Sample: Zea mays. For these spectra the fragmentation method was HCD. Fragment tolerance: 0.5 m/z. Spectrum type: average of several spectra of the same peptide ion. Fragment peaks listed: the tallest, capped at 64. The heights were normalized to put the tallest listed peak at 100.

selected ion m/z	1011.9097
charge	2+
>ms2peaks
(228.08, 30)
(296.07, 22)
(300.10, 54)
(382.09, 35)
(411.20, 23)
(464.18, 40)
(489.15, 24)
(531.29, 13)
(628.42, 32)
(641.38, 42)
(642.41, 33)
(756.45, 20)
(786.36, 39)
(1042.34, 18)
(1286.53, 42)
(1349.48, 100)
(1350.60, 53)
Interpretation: DDSENIDEFDSDIM[+15.9949]FSK
Confidence in the match: 60%
Competing matches: nothing close
What each peak is: 300.10 is b3-H2O, 641.38 is y5, 756.45 is y6, 1349.48 is y11, 1350.60 is y11 isotope